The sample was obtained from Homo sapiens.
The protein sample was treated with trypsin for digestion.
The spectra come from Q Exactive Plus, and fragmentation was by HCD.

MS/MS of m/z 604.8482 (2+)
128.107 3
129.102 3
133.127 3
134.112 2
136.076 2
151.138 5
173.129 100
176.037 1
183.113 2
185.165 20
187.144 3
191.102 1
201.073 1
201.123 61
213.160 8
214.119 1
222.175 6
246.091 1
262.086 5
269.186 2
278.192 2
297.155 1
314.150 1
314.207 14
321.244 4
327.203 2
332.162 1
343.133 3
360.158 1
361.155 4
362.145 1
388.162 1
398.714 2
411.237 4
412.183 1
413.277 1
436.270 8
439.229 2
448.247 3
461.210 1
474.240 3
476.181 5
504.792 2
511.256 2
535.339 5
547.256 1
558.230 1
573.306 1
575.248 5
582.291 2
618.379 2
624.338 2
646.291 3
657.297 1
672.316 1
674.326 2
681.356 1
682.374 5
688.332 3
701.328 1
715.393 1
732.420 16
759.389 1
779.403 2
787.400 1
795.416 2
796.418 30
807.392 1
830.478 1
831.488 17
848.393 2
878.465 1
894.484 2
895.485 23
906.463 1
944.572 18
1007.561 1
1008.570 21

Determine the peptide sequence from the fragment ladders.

Precursor (2+) at m/z 604.8482: neutral mass 1207.682 Da.

The y series is read from the C-terminus and starts from water plus a proton (19.018):
y1 151.138: +132.120 = K(+4.03)
y2 222.175: +71.037 = A
y3 321.244: +99.069 = V
y4 436.270: +115.026 = D
y5 535.339: +99.069 = V
y6 682.374: +147.035 = M(+15.99)
y7 796.418: +114.044 = N
y8 895.485: +99.067 = V
y9 1008.570: +113.085 = L/I
The gap from the last y ion to the whole peptide (MH+) is 200.12, which corresponds to a gap that fits L/I + S, or T + V (order open)

b ions: N-terminus first, starting mass one proton (1.007):
b2 201.123: +200.116 = a gap that fits L/I + S, or T + V (order open)
b3 314.207: +113.084 = L/I
b4 413.277: +99.070 = V

Combined: [gap 200.116]LVNM[+15.9949]VDVAK[+4.0251]. These steps give only the mass of each gap. L is written for L/I.

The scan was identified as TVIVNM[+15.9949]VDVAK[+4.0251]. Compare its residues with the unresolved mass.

200.116 = TV (calculated 200.116)
The peptide's calculated mass is 1207.678 Da.

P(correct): 99%
Marked peaks: 151.138 y1, 222.175 y2, 321.244 y3, 436.270 y4, 535.339 y5, 682.374 y6, 796.418 y7, 398.714 y7 2+, 895.485 y8, 448.247 y8 2+, 1008.570 y9, 504.792 y9 2+, 201.123 b2, 314.207 b3, 413.277 b4, 133.127 y1-H2O, 134.112 y1-NH3, 618.379 y6-CH4SO, 732.420 y7-CH4SO, 831.488 y8-CH4SO, 878.465 y8-NH3, 944.572 y9-CH4SO, 183.113 b2-H2O, 173.129 a2, 185.165 internal-VI-CO, 213.160 internal-VI, 214.119 internal-VN, 262.086 internal-NM[+15.9949], 327.203 internal-IVN, 361.155 internal-VNM[+15.9949], 461.210 internal-M[+15.9949]VDV, 474.240 internal-IVNM[+15.9949], 476.181 internal-NM[+15.9949]VD